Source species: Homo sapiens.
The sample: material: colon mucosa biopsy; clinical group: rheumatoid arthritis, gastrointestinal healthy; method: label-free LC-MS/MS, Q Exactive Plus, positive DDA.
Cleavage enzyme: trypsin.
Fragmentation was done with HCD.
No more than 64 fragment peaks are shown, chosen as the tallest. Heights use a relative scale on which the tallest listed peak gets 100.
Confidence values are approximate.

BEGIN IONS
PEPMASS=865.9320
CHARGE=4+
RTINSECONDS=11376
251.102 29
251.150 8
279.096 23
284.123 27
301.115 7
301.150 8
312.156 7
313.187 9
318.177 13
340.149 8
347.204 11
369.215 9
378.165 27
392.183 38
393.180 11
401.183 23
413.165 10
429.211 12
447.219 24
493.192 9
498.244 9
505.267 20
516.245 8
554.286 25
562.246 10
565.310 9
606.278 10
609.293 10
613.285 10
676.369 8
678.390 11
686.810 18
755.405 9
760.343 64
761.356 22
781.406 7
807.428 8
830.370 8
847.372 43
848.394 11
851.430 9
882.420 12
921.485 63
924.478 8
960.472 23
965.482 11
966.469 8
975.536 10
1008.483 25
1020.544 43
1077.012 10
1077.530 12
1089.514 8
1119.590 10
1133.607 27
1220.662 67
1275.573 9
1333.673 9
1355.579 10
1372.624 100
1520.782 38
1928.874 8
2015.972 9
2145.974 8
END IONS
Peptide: AQLDYVDLYLIHSPMSLKPGEELSPTDENGK isolated at M+1
Confidence in the match: fairly high, 90%
Calculated mass: 3458.6916 Da
Intensity explained: 46%
Bond coverage: 12 of 30
Protein: Aldo-keto reductase family 1 member C3 (AKR1C3, P42330)
Location: 106-136
Measured neutral mass: 3459.699 Da (M+1 peak)
Order not shown by the fragments: A1-L3, D4-I11, S13-K18, G20-E21, P25-T26, N29-K31
Assigned peaks:
284.123  internal PGE
301.115  internal ENG
301.150  y3-NH3
313.187  b3
318.177  y3
378.165  internal DYV
392.183  internal LDY
413.165  internal PGEE
429.211  y4-H2O
447.219  y4
493.192  internal DYVD
505.267  internal DLYL
562.246  y5
613.285  internal PGEELS
686.810  y13++
760.343  y7
847.372  y8
960.472  y9
1008.483  y19++
1077.012  y20++
1089.514  y10
1275.573  y12
1355.579  y13-NH3
1372.624  y13
2015.972  y19